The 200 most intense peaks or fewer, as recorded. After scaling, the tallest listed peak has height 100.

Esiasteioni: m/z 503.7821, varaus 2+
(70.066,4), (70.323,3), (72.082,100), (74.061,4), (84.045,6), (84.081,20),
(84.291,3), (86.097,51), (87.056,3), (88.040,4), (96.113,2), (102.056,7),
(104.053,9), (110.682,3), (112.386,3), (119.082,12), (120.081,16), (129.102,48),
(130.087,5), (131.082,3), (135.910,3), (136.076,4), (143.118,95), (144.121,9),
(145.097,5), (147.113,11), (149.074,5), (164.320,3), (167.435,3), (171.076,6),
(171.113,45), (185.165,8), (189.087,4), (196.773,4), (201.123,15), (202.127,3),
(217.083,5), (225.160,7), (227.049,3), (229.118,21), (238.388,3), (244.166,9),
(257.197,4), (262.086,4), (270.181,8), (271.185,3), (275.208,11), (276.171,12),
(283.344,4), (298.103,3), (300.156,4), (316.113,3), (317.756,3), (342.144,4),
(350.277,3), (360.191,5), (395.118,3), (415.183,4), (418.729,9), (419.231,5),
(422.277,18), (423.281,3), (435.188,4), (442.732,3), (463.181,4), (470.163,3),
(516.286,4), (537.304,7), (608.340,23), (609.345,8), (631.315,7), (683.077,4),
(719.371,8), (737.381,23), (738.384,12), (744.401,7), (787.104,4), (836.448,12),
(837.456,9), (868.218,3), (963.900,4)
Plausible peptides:
- GLVEADFKK [0.99]
Elemental formula: C46H75N11O14 | Monoisotopic mass: 1005.5495 Da | Mass error: +0.1 ppm | Matched intensity: 78% | Backbone bonds with an ion: 7 of 8 | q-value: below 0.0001 | Measured neutral mass: 1005.550 Da | Residues whose order the peaks leave open: G1-L2
Fragment matches:
mz,ion
72.082,immonium V
143.118,a2
86.097,immonium L/I
129.102,y1-H2O
171.113,b2
608.340,y5
737.381,y6
229.118,internal-VE
84.081,immonium K-NH3
422.277,y3
120.081,immonium F
201.123,internal-VE-CO
738.384,y6 13C
276.171,internal-FK
836.448,y7
275.208,y2
147.113,y1
144.121,a2 13C
837.456,y7 13C
418.729,y7^2+
609.345,y5 13C
270.181,b3
719.371,y6-H2O
102.056,immonium E
537.304,y4
84.045,immonium E-H2O
360.191,y6-H2O^2+
130.087,y1-NH3
419.231,y7^2+ 13C
300.156,internal-VEA
88.040,immonium D
257.197,y2-H2O
463.181,internal-EADF
415.183,internal-VEAD
316.113,internal-EAD
202.127,internal-VE-CO 13C
423.281,y3 13C
271.185,b3 13C
298.103,internal-EAD-H2O

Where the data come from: The sample was taken from Dicentrarchus labrax. Sample conditions: material: liver; time: 85 days of feeding. Enzymatic digestion was performed using trypsin. The peptides were measured on Q Exactive.